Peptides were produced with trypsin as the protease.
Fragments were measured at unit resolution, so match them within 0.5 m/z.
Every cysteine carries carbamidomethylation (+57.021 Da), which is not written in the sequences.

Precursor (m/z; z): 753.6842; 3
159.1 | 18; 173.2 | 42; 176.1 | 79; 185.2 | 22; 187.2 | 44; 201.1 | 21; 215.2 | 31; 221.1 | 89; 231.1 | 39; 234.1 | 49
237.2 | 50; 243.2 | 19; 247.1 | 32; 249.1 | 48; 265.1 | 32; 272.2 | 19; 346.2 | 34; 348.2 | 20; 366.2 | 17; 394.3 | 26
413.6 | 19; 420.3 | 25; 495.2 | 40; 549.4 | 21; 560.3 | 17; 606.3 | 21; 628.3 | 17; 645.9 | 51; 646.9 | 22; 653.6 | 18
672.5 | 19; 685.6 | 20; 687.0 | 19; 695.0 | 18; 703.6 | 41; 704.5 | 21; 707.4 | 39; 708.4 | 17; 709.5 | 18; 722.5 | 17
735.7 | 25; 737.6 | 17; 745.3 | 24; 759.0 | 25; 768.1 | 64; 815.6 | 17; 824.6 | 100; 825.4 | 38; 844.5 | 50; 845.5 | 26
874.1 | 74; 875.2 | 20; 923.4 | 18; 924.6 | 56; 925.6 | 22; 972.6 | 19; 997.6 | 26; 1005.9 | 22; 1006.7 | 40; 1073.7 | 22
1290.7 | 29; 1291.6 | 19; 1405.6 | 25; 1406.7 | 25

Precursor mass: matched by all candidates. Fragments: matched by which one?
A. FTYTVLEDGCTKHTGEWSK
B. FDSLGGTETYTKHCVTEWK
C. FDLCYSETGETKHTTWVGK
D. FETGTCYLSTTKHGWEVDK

Final answer: A, FTYTVLEDGCTKHTGEWSK.

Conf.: near certain
Ions assigned: W immonium = 159.1, a2 = 221.1, b2-H2O = 231.1, y2 = 234.1, b2 = 249.1, b3-H2O = 394.3, y3 = 420.3, b4-H2O = 495.2, y4 = 549.4, y5 = 606.3, y11 2+ = 645.9, y12 2+ = 703.6, y6 = 707.4, y13-H2O 2+ = 759.0, y13 2+ = 768.1, y14-H2O 2+ = 815.6, y14 2+ = 824.6, y7 = 844.5, y7 iso1 = 845.5, y15 2+ = 874.1, y16 2+ = 924.6, y8 = 972.6, y17 2+ = 1005.9, y9 = 1073.7, y11 = 1290.7, y11 iso1 = 1291.6, y12 = 1405.6, y12 iso1 = 1406.7